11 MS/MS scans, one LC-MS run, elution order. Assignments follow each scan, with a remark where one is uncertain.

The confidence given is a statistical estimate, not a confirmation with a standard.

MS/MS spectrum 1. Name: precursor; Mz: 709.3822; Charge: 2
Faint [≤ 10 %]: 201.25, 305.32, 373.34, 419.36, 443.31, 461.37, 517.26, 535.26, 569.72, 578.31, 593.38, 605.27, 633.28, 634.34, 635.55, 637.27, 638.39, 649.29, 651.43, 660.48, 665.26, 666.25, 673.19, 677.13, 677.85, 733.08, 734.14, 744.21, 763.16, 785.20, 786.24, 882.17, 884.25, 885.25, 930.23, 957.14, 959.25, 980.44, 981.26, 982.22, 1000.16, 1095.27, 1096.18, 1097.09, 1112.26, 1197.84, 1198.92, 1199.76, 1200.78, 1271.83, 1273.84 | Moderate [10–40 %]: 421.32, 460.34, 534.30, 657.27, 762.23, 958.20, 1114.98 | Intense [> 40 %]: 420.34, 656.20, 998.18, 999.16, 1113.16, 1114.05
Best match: (itraq8)-N(deam)NVEPVPSTR, probability 85%; else (itraq8)-NN(deam)VEPVPSTR, probability 10%
The doubt is over which residue is modified.
Modified residues: an iTRAQ 8-plex tag on the N-terminus and deamidation on N1 | Precursor mass error: -1.2 ppm | Bond coverage: 5 of 9 | Neutral mass: 1416.750 Da
Matched peaks for the leading candidate: 420.34 b1+; 421.32 b1+ isotope; 460.34 y4+; 461.37 y4+ isotope; 517.26 b2-NH3+; 534.30 b2+; 605.27 a3+; 633.28 b3+; 656.20 y6+; 657.27 y6+ isotope; 744.21 b4-H2O+; 762.23 b4+; 763.16 b4+ isotope; 785.20 y7+; 786.24 y7+ isotope; 884.25 y8+; 885.25 y8+ isotope; 958.20 b6+; 959.25 b6+ isotope; 980.44 y9-H2O+; 981.26 y9-NH3+; 982.22 y9-NH3+ isotope; 998.18 y9+; 999.16 y9+ isotope

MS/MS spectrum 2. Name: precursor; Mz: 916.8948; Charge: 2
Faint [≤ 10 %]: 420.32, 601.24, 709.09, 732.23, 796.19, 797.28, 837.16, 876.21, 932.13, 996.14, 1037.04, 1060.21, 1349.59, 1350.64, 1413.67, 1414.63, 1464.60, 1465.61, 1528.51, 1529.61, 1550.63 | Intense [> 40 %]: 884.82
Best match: (itraq8)-DC(cam)EQAENW(diox)M(ox)AAR, probability 35%
Neutral mass: 1831.775 Da
Matched peaks: 420.32 b1+; 709.09 b3+; 837.16 b4+; 1037.04 b6+

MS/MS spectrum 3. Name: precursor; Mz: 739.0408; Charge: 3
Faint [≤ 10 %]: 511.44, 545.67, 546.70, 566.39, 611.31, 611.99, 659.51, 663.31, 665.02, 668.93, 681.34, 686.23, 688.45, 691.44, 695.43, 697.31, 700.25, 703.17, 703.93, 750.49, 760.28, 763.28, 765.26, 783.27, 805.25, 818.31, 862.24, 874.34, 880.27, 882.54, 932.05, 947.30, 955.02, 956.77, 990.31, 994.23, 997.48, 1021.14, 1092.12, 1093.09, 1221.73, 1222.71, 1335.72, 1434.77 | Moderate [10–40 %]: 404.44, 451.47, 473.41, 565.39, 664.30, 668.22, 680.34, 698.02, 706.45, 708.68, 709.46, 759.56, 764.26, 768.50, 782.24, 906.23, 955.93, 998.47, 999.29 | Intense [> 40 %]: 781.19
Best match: (itraq8)-VC(cam)P(ox)QTDAENVTDNK(itraq8), probability 70%
Neutral mass: 2214.101 Da
Matched peaks: 404.44 b1+; 451.47 y1+; 511.44 b6++; 546.70 b7++; 565.39 y2+; 566.39 y2+ isotope; 611.31 b8++; 663.31 y3-NH3+; 668.22 b9++; 680.34 y3+; 681.34 y3+ isotope; 759.56 b11-H2O++; 768.50 b11++; 781.19 y4+; 782.24 y4+ isotope; 805.25 b4+; 880.27 y5+; 906.23 b5+ or y13++; 1221.73 b8+; 1222.71 b8+ isotope; 1335.72 b9+; 1434.77 b10+

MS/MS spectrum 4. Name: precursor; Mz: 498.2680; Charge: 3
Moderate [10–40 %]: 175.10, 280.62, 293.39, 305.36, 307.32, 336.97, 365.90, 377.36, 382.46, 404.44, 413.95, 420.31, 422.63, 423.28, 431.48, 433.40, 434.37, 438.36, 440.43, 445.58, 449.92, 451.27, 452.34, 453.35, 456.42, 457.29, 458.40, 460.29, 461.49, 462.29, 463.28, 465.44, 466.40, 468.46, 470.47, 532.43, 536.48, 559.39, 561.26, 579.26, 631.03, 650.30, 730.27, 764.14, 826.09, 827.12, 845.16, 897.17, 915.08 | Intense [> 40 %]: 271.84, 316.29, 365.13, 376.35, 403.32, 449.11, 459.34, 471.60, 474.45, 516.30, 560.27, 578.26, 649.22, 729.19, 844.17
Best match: (itraq8)-ATTADGS(-h2o)SILDR, probability 60%; else (itraq8)-ATTADGSS(-h2o)ILDR, probability 25%
The doubt is over which residue is modified.
Neutral mass: 1491.782 Da
Matched peaks for the leading candidate: 175.10 y1+; 336.97 y6++; 365.13 y7++; 403.32 y3+; 404.44 y3+ isotope; 422.63 y8++; 445.58 b7++; 449.11 a2+; 458.40 y9++; 516.30 y4+; 559.39 y11++; 578.26 b3+; 579.26 b3+ isotope; 649.22 b4+; 650.30 b4+ isotope; 729.19 y7+; 730.27 y7+ isotope; 764.14 b5+; 844.17 y8+; 845.16 y8+ isotope

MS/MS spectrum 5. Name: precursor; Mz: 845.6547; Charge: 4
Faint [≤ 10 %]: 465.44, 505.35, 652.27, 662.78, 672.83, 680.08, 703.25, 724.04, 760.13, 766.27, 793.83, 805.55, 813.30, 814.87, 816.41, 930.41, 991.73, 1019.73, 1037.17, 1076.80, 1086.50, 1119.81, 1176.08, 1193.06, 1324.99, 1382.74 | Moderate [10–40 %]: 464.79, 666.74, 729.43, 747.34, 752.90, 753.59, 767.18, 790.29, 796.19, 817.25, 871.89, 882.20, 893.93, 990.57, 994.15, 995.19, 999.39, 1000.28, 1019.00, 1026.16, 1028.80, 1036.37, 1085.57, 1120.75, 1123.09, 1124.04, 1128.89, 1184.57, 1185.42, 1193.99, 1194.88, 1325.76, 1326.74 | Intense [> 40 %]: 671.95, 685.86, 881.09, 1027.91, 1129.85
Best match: (itraq8)-TVM(ox)DGGLESDGPNVTEN(deam)GLEDESRPQRR, probability 90%
Modified residues: an iTRAQ 8-plex tag on the N-terminus, oxidation on M3 and deamidation on N17 | Precursor mass error: -0.1 ppm | Bond coverage: 13 of 27 | Neutral mass: 3378.590 Da
Matched peaks: 464.79 y7++; 652.27 b3+; 666.74 y17+++; 671.95 y11++; 685.86 y18+++; 724.04 y19+++; 729.43 y12++; 752.90 y20+++; 767.18 b4+; 793.83 y13++; 796.19 a5+ or y21+++; 871.89 y24+++; 881.09 b6+; 882.20 b6+ isotope; 893.93 y15++; 994.15 b7+; 995.19 b7+ isotope; 999.39 y17++; 1019.00 y18-H2O++ or b17++; 1027.91 y18++; 1085.57 y19++; 1128.89 y20++

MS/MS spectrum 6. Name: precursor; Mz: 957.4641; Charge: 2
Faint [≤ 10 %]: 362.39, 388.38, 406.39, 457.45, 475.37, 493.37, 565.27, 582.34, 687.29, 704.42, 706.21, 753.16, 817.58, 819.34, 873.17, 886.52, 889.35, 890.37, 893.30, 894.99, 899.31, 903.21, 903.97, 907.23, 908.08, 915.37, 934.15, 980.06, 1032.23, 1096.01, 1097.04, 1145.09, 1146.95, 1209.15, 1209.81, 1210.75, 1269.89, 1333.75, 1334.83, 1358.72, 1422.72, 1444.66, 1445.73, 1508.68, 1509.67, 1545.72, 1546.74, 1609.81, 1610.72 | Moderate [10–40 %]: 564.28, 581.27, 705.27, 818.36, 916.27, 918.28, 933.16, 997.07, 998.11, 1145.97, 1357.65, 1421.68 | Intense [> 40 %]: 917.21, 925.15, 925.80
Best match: (itraq8)-TSPDLVPM(ox)GDW(diox)TSR, probability 75%; else (itraq8)-TSPDLVP(ox)MGDW(diox)TSR, probability 10%
The doubt is over which residue is modified.
Neutral mass: 1912.914 Da
Matched peaks for the leading candidate: 406.39 b1+; 475.37 b2-H2O+; 493.37 b2+; 564.28 y4-NH3+; 565.27 y4-NH3+ isotope; 581.27 y4+; 582.34 y4+ isotope; 687.29 b4-H2O+; 705.27 b4+; 706.21 b4+ isotope; 753.16 y6+; 818.36 b5+; 819.34 b5+ isotope; 917.21 b6+; 918.28 b6+ isotope; 1209.81 y10+; 1210.75 y10+ isotope; 1333.75 b10+; 1334.83 b10+ isotope; 1421.68 y12+; 1422.72 y12+ isotope; 1508.68 y13+; 1509.67 y13+ isotope

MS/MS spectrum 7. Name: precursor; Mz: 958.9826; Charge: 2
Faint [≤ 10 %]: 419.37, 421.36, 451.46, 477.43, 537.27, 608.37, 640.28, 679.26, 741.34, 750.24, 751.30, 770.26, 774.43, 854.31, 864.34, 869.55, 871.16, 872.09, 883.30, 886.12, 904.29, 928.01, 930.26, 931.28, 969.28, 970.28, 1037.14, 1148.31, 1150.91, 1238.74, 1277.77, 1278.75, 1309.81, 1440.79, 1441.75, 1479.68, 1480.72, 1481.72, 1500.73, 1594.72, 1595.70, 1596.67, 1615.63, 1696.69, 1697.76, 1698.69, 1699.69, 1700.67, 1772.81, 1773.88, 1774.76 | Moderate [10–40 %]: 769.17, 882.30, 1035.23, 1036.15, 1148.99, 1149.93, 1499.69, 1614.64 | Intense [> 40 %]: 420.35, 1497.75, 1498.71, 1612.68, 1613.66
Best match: (itraq8)-N(deam)GYELSPTAAANFTR, probability 98%
Modified residues: an iTRAQ 8-plex tag on the N-terminus and deamidation on N1 | Precursor mass error: -4.0 ppm | Bond coverage: 9 of 14 | Neutral mass: 1915.951 Da
Matched peaks: 420.35 b1+; 421.36 b1+ isotope; 537.27 y4+; 608.37 y5+; 640.28 b3+; 679.26 y6+; 741.34 a4+; 750.24 y7+; 751.30 b4-H2O+; 769.17 b4+; 770.26 b4+ isotope; 854.31 a5+; 864.34 b5-H2O+; 882.30 b5+; 883.30 b5+ isotope; 930.26 y9-H2O+; 931.28 y9-NH3+; 969.28 b6+; 1035.23 y10+; 1479.68 y14-H2O+; 1497.75 y14+; 1498.71 y14+ isotope

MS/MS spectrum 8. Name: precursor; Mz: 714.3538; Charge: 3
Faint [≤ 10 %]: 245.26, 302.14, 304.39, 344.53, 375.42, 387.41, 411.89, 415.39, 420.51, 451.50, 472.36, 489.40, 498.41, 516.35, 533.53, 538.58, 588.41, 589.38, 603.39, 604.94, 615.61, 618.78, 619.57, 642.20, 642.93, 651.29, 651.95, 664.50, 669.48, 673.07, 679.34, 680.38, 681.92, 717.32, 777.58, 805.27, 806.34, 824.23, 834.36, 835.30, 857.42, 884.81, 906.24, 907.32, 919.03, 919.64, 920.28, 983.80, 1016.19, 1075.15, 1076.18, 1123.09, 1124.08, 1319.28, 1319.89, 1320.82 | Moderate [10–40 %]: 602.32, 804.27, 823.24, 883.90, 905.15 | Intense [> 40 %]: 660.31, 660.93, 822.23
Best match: no peptide assigned
Neutral mass: 2140.040 Da

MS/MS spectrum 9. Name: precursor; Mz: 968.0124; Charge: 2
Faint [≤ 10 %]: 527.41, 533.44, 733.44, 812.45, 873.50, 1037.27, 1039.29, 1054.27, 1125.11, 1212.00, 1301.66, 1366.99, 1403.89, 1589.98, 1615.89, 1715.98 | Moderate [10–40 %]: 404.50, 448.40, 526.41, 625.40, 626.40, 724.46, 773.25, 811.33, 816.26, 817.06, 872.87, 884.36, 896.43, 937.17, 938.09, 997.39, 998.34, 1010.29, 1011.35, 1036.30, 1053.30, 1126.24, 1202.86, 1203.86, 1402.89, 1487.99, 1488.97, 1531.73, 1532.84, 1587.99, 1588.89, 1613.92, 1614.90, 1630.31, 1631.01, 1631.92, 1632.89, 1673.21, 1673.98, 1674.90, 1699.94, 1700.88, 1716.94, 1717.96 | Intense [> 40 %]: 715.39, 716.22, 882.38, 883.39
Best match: (itraq8)-VETVYTYLVDGESR, probability 90%
Modified residues: an iTRAQ 8-plex tag on the N-terminus | Precursor mass error: +8.4 ppm | Bond coverage: 8 of 13 | Neutral mass: 1934.010 Da
Matched peaks: 404.50 b1+; 448.40 y4+; 533.44 b2+; 715.39 b4-H2O+; 733.44 b4+; 896.43 b5+; 997.39 b6+; 998.34 b6+ isotope; 1202.86 y10+; 1203.86 y10+ isotope; 1301.66 y11+; 1402.89 y12+; 1403.89 y12+ isotope; 1487.99 b10+; 1488.97 b10+ isotope; 1531.73 y13+; 1532.84 y13+ isotope; 1673.98 b12+; 1674.90 b12+ isotope

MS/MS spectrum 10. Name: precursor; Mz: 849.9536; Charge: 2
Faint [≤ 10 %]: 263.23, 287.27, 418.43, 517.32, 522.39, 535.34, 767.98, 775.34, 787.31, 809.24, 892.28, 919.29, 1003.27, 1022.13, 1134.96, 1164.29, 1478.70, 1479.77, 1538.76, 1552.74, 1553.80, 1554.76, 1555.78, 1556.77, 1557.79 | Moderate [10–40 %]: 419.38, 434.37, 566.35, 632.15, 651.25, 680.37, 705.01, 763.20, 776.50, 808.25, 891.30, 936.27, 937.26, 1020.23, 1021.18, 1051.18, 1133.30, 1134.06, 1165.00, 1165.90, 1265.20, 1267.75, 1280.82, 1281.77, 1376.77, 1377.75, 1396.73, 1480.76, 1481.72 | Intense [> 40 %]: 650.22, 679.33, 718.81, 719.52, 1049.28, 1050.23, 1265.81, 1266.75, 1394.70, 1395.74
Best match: (itraq8)-ETDLQELFRPF, probability 99%
Modified residues: an iTRAQ 8-plex tag on the N-terminus | Precursor mass error: -0.3 ppm | Bond coverage: 8 of 10 | Neutral mass: 1697.893 Da | Termini: one end was not made by the enzyme
Matched peaks: 263.23 y2+; 434.37 b1+; 517.32 b2-H2O+; 535.34 b2+; 566.35 y4+; 632.15 b3-H2O+; 650.22 b3+; 651.25 b3+ isotope; 679.33 y5+; 680.37 y5+ isotope; 718.81 b9++; 763.20 b4+; 808.25 y6+; 809.24 y6+ isotope; 891.30 b5+; 892.28 b5+ isotope; 919.29 y7-NH3+; 936.27 y7+; 1003.27 b6-NH3+; 1020.23 b6+; 1021.18 b6+ isotope; 1049.28 y8+; 1133.30 b7+; 1164.29 y9+; 1265.81 y10+; 1266.75 y10+ isotope

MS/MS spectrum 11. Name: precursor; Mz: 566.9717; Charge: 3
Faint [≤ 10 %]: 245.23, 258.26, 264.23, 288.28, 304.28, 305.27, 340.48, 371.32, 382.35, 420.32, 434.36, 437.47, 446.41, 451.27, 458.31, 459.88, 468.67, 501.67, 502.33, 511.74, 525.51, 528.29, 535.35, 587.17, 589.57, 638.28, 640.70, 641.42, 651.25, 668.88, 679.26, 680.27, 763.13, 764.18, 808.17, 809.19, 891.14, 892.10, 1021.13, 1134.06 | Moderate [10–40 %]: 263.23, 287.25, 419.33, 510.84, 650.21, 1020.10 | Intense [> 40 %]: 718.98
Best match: (itraq8)-ETDLQELFRPF, probability 99%
Modified residues: an iTRAQ 8-plex tag on the N-terminus | Precursor mass error: +0.1 ppm | Bond coverage: 7 of 10 | Neutral mass: 1697.893 Da | Termini: one end was not made by the enzyme
Matched peaks: 263.23 y2+; 419.33 y3+; 420.32 y3+ isotope; 434.36 b1+; 446.41 b5++; 501.67 b6-H2O++; 510.84 b6++; 640.70 b8++; 650.21 b3+; 651.25 b3+ isotope; 679.26 y5+; 680.27 y5+ isotope; 718.98 b9++; 763.13 b4+; 764.18 b4+ isotope; 808.17 y6+; 809.19 y6+ isotope; 1020.10 b6+; 1021.13 b6+ isotope

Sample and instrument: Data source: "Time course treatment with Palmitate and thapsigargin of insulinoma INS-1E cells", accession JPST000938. The sample originates from Rattus rattus. Rat INS-1E insulinoma cells were treated with palmitate or thapsigargin over a time course (0, 4, 16, 24 h) in biological duplicate, each set labelled with iTRAQ 8-plex. The study maps the beta-cell proteome response to lipotoxicity and ER stress. The sample: material: INS-1E insulinoma cells; strain: INS-1E. Enzymatic digestion was performed using trypsin. Recorded with CID fragmentation (instrument: LTQ Orbitrap Velos). Expect fragment mass errors of up to 0.5 m/z.